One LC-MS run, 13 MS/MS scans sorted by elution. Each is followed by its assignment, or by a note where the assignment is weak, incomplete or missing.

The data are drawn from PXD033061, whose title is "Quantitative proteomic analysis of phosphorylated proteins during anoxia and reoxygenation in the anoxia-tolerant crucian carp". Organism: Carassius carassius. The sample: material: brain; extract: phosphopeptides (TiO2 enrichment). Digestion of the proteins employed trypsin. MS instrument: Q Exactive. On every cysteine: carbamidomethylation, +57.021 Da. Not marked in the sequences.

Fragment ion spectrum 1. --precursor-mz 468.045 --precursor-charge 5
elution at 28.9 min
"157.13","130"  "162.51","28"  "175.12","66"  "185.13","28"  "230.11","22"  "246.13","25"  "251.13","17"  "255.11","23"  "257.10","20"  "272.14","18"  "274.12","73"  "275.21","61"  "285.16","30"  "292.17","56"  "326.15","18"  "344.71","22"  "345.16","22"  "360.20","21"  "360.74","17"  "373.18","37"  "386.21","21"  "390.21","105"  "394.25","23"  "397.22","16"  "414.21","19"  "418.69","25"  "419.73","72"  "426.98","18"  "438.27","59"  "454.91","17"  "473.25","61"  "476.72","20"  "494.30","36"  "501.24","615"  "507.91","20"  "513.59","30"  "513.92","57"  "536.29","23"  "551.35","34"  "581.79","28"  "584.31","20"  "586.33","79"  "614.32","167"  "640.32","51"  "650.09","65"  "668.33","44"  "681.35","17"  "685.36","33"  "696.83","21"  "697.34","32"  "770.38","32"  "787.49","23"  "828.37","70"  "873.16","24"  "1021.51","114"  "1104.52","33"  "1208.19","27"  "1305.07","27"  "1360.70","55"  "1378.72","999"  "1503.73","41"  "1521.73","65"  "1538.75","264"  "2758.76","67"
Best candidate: DRTQIALCPNNHEVHIYKK, probability 99%
Cleavages seen: 13 of 18
Observed mass: 2335.189 Da
Fragment ions: y2 = 275.21, y3 = 438.27, y4 = 551.35, y5++ = 344.71, y6 = 787.49, y6++ = 394.25, y9++ = 584.31, y11 = 1378.72, y12 = 1538.75, y12+++ = 513.59, b2 = 272.14, b3 = 373.18, b4 = 501.24, b4++ = 251.13, b5 = 614.32, b6 = 685.36, y11-H2O = 1360.70, y11-NH3++ = 681.35, y12-NH3 = 1521.73, b2-NH3 = 255.11, b6-NH3 = 668.33, a4 = 473.25, a5 = 586.33, internal-IA-CO = 157.13, internal-IA = 185.13, internal-TQ = 230.11, internal-LC-CO = 246.13, internal-LC = 274.12, internal-YK = 292.17, internal-PNN = 326.15, internal-ALC = 345.16, internal-RTQ = 386.21, internal-HIY = 414.21

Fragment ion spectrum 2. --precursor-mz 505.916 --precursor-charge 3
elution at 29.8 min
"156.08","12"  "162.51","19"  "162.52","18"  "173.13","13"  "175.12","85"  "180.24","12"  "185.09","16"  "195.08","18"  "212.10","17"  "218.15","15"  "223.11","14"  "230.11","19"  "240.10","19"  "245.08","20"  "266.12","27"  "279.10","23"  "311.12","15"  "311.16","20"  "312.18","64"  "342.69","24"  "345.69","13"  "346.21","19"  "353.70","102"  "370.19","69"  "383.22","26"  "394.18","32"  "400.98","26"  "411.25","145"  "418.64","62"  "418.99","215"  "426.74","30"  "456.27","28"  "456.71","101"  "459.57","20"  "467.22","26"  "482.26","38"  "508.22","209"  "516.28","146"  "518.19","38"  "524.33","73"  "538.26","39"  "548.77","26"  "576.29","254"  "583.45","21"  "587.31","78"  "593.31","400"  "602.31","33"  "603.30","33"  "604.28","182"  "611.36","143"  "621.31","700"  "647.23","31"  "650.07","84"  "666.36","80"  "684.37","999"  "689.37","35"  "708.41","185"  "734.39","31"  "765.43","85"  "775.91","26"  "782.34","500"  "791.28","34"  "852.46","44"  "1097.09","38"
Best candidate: GAHQNIIPAS[Phospho]TGAAK, probability 60% or GAHQNIIPAST[Phospho]GAAK, probability 40%
The peaks do not settle the modification site.
Observed mass: 1514.726 Da
Fragment ions under the best match: y2 = 218.15, y4 = 346.21, y8 = 782.34, b3 = 266.12, b4 = 394.18, b5 = 508.22, b6 = 621.31, b7 = 734.39, y6-H3PO4 = 516.28, y7-H3PO4 = 587.31, y8-H3PO4 = 684.37, y8-H3PO4++ = 342.69, b6-H2O = 603.30, b6-NH3 = 604.28, a6 = 593.31, internal-TGA-H2O = 212.10, internal-TGA = 230.11
Probable co-eluting peptide: QEYDESGPSIVHR, charge 3, m/z 506.24; its peaks: y1 = 175.12, y2 = 312.18, y3 = 411.25, y4 = 524.33, y5 = 611.36, y6 = 708.41, y7 = 765.43, y8 = 852.46

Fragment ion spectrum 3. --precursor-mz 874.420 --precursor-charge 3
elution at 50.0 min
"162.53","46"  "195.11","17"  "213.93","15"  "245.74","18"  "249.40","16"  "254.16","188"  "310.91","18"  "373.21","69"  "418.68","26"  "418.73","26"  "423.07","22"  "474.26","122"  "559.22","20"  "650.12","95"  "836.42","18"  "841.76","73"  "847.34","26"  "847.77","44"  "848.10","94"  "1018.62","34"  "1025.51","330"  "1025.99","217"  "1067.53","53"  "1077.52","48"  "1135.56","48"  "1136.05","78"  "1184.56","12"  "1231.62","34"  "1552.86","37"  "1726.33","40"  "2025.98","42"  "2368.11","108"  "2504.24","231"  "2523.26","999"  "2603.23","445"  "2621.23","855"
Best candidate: RPHT[Phospho]PTPGIYMGRPTYGGGPSVSR, probability 60% or none of these, probability 40%
Observed mass: 2620.238 Da
Fragment ions: y11 = 1077.52, y20++ = 1025.51, y22 = 2368.11, y22++ = 1184.56, b2 = 254.16, y22-H3PO4++ = 1135.56, b3-H2O = 373.21, b4-H3PO4 = 474.26, precursor-H3PO4+++ = 841.76, precursor = 2621.23

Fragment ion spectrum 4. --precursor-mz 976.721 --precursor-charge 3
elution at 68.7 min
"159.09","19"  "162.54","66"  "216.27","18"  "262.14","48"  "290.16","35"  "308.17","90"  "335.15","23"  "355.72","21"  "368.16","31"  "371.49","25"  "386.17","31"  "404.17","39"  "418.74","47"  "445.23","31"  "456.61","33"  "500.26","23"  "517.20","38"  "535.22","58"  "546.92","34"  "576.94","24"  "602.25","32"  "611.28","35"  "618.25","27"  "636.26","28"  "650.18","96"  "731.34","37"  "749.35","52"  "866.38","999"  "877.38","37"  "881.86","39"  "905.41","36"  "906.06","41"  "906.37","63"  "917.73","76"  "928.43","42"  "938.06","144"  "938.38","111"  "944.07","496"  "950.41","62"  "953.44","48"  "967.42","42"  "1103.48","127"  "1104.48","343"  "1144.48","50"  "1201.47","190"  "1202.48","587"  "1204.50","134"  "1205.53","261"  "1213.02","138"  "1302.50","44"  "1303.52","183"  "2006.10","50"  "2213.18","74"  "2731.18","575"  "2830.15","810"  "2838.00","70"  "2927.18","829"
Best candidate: IGHHS[Phospho]TS[Phospho]DDSSAYRSVDEVNYWDK, probability 20% or IGHHS[Phospho]TSDDSSAYRS[Phospho]VDEVNYWDK, probability 15% or IGHHS[Phospho]T[Phospho]SDDSSAYRSVDEVNYWDK, probability 10% or IGHHS[Phospho]TSDDSS[Phospho]AYRSVDEVNYWDK, probability 5% or none of these, probability 50%
The peaks do not settle the modification site.
Observed mass: 2927.141 Da
Fragment ions under the best match: y2 = 262.14, y4 = 611.28, y7 = 953.44, y16++ = 967.42, b3 = 308.17, b4 = 445.23, y21-NH3++ = 1302.50, b3-H2O = 290.16, b16-H3PO4++ = 881.86, precursor-H3PO4+++ = 944.07, imm W = 159.09

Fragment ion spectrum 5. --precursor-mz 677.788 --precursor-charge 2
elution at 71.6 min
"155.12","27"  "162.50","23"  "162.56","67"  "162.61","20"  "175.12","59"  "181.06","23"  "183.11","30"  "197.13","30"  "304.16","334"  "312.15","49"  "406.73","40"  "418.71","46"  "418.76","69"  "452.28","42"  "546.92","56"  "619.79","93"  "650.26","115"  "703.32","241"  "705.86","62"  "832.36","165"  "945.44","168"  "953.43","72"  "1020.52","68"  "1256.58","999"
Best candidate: S[Phospho]IELEHFDER, probability 99%
Cleavages seen: 5 of 9
Observed mass: 1353.561 Da
Fragment ions: y1 = 175.12, y2 = 304.16, y5 = 703.32, y6 = 832.36, y7 = 945.44, b2-H3PO4 = 183.11, b3-H3PO4 = 312.15, b8-H3PO4 = 953.43

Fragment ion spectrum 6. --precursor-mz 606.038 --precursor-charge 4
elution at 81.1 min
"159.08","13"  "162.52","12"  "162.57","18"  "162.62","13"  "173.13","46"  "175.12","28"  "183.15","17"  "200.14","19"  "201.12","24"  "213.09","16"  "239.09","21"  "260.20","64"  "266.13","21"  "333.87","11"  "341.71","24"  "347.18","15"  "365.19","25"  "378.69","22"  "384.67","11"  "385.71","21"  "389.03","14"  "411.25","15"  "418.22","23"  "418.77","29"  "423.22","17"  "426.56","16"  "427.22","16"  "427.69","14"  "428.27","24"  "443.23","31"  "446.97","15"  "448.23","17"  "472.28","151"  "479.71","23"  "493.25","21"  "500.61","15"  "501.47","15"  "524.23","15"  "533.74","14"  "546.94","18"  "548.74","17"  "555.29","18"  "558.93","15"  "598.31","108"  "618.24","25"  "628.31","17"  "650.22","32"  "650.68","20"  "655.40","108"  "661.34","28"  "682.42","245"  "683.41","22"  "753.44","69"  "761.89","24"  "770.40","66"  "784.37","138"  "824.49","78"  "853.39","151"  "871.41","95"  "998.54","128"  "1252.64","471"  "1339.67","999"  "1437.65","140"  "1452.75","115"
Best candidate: NLHQSGFSLSGS[Phospho]QIDDNIPRR, probability 95% or NLHQSGFSLS[Phospho]GSQIDDNIPRR, probability 5%
The peaks do not settle the modification site.
Cleavages seen: 11 of 20
Observed mass: 2420.123 Da
Fragment ions under the best match: y1 = 175.12, y3 = 428.27, y5 = 655.40, y6++ = 385.71, y7++ = 443.23, y8 = 998.54, y12 = 1437.65, b3 = 365.19, b4 = 493.25, b7 = 784.37, b8 = 871.41, y3-NH3 = 411.25, y9-NH3++ = 555.29, y10-H3PO4++ = 598.31, y11-H3PO4 = 1252.64, y12-H3PO4 = 1339.67, y13-H3PO4 = 1452.75, y14-H3PO4++ = 770.40, b3-H2O = 347.18, b8-H2O = 853.39, b8-NH3++ = 427.69, a2 = 200.14, internal-SL-CO = 173.13, internal-SL = 201.12, internal-HQ = 266.13

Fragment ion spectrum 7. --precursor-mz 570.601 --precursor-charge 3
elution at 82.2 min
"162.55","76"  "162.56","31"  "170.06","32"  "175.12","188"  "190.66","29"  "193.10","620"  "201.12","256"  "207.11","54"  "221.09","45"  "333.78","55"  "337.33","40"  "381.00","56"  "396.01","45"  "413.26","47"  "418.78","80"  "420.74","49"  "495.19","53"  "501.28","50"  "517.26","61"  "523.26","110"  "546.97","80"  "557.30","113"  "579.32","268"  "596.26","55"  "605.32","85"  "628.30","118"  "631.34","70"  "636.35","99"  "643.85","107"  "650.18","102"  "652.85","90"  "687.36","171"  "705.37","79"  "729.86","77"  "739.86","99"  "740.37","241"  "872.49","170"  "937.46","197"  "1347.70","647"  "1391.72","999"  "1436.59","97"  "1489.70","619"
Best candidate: GYSFT[Phospho]TTAEREIVR, probability 55% or GYSFTT[Phospho]TAEREIVR, probability 20% or GYSFTTT[Phospho]AEREIVR, probability 15%
The peaks do not settle the modification site.
Observed mass: 1708.781 Da
Fragment ions under the best match: y1 = 175.12, y7 = 872.49, y10++ = 628.30, y12 = 1489.70, b2 = 221.09, y10-H3PO4++ = 579.32, y11-H3PO4++ = 652.85, y12-H3PO4 = 1391.72, a2 = 193.10

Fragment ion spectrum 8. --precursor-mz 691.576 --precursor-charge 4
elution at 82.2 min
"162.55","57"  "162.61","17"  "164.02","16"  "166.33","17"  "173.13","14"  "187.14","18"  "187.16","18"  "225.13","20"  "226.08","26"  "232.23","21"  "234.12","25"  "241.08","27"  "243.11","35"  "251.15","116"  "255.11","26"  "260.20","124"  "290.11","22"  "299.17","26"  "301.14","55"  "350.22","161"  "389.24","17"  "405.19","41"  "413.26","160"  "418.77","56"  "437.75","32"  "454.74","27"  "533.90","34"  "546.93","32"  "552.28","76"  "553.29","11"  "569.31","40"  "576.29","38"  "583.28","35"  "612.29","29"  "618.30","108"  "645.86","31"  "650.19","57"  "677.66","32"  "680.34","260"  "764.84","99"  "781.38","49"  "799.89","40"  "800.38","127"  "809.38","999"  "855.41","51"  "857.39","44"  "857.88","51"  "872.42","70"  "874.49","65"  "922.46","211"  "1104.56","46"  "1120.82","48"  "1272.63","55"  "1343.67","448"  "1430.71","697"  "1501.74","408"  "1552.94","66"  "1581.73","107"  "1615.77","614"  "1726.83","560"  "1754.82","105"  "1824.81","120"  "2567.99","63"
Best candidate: IHVSDQELQNASAS[Phospho]VDDSRLEELK, probability 85% or IHVSDQELQNAS[Phospho]ASVDDSRLEELK, probability 10%
The peaks do not settle the modification site.
Cleavages seen: 13 of 23
Observed mass: 2762.275 Da
Fragment ions under the best match: y2 = 260.20, y3 = 389.24, y7 = 874.49, y7++ = 437.75, y9 = 1104.56, y13++ = 764.84, y14++ = 800.38, y14+++ = 533.90, y15++ = 857.39, b2 = 251.15, b3 = 350.22, b5 = 552.28, b6 = 680.34, b7 = 809.38, b7++ = 405.19, b8 = 922.46, b11++ = 618.30, y11-H3PO4 = 1272.63, y12-H3PO4 = 1343.67, y13-H3PO4 = 1430.71, y14-H3PO4 = 1501.74, y14-H2O = 1581.73, y15-H3PO4 = 1615.77, y16-NH3 = 1824.81, y16-H3PO4++ = 872.42, b15-H3PO4++ = 781.38, internal-QN = 243.11

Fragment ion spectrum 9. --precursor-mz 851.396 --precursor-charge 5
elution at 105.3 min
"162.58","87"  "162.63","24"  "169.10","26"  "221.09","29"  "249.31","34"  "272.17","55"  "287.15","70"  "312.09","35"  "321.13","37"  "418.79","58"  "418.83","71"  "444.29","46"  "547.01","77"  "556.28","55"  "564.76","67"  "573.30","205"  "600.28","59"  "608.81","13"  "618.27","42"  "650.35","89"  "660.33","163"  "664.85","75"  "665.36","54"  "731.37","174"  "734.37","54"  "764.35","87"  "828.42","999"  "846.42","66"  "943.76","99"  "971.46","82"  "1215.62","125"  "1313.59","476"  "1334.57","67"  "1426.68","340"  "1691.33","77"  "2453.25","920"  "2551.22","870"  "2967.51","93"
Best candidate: RRLSDSS[Phospho]FVANLPNGYMMDLQRPSSSSSSSSPASPATER, probability 20% or RRLS[Phospho]DSSFVANLPNGYMMDLQRPSSSSSSSSPASPATER, probability 20% or RRLSDS[Phospho]SFVANLPNGYMMDLQRPSSSSSSSSPASPATER, probability 20% or none of these, probability 40%
The peaks do not settle the modification site.
Observed mass: 4251.944 Da
Fragment ions under the best match: y5 = 573.30, y5++ = 287.15, y6 = 660.33, y7 = 731.37, y8 = 828.42, b9++ = 564.76, b10++ = 600.28, b11 = 1313.59, b12 = 1426.68, y5-NH3 = 556.28, b11-H3PO4 = 1215.62, b12-H3PO4++ = 664.85, internal-PA = 169.10

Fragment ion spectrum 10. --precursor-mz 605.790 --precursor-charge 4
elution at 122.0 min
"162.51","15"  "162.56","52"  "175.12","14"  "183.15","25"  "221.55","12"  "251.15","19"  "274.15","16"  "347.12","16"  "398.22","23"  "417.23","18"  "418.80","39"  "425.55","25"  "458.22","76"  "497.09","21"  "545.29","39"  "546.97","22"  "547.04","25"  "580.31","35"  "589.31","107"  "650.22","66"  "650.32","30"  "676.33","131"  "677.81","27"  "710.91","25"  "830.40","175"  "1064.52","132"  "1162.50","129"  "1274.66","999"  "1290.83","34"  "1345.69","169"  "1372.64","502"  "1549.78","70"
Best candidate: LHFFMPGFAPLTSRGS[Phospho]QQYR, probability 40% or LHFFMPGFAPLTS[Phospho]RGSQQYR, probability 40% or LHFFMPGFAPLT[Phospho]SRGSQQYR, probability 20%
The peaks do not settle the modification site.
Observed mass: 2419.131 Da
Fragment ions under the best match: y1 = 175.12, y9 = 1162.50, y11 = 1372.64, y11+++ = 458.22, b2 = 251.15, b3 = 398.22, b4 = 545.29, b5 = 676.33, b7 = 830.40, y9-H3PO4 = 1064.52, y10-H3PO4++ = 589.31, y11-H3PO4 = 1274.66, y11-H2O++ = 677.81, y12-H3PO4 = 1345.69, y14-H3PO4 = 1549.78

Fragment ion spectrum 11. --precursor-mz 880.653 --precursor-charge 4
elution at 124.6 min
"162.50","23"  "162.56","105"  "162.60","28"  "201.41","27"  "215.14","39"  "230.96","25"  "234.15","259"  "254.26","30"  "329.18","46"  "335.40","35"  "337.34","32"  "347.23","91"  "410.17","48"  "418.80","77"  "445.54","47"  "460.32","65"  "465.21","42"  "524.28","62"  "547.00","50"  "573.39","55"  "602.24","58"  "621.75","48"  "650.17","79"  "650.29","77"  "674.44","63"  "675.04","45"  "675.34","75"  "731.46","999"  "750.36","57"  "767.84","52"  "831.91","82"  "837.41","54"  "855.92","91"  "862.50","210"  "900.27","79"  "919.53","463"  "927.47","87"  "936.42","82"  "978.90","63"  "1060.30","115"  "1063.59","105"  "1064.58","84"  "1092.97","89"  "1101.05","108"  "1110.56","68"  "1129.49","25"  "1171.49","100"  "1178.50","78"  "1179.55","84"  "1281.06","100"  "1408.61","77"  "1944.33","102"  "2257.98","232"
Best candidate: KEAES[Phospho]CDCLQGFQLTHSLGGGTGSGMGTLLISK, probability 90%
Cleavages seen: 14 of 32
Observed mass: 3518.583 Da
Fragment ions: y2 = 234.15, y3 = 347.23, y4 = 460.32, y5 = 573.39, y6 = 674.44, y7 = 731.46, y8 = 862.50, y9 = 919.53, y11 = 1063.59, b3 = 329.18, b7 = 900.27, b8 = 1060.30, b18++ = 1092.97, b21++ = 1178.50, b10-H3PO4++ = 602.24, b21-H3PO4 = 2257.98, b21-H3PO4++ = 1129.49

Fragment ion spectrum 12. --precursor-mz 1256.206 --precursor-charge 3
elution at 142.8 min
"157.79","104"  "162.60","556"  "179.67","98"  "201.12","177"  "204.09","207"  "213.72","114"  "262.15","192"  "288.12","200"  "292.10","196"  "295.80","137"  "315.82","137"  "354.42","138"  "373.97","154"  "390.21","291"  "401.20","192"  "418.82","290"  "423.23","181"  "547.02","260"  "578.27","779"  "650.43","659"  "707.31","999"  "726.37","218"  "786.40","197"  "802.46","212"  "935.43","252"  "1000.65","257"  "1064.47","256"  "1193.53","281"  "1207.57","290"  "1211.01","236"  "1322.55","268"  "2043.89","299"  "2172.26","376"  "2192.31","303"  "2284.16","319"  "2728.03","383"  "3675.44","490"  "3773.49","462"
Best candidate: VTDALPEPVPIGATAAS[Phospho]EEEEEEEEEDIEGMQSR, probability 60% or VTDALPEPVPIGAT[Phospho]AASEEEEEEEEEDIEGMQSR, probability 30%
The peaks do not settle the modification site.
Observed mass: 3765.596 Da
Fragment ions under the best match: y2 = 262.15, y3 = 390.21, y5 = 578.27, y6 = 707.31, y8 = 935.43, y9 = 1064.47, y11 = 1322.55, b2 = 201.12, b7 = 726.37, internal-TDA = 288.12, internal-TDAL = 401.20, internal-PEPV = 423.23

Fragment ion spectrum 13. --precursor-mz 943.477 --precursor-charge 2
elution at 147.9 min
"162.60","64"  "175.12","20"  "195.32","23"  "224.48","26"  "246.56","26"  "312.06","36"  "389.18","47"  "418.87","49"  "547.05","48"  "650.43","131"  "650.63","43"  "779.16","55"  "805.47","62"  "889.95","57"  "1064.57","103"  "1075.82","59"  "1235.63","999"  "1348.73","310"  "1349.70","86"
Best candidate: MSATFIGNSTAIQELFR, probability 90%
Cleavages seen: 5 of 16
Observed mass: 1884.939 Da
Fragment ions: y1 = 175.12, y6 = 805.47, y9 = 1064.57, y11 = 1235.63, y12 = 1348.73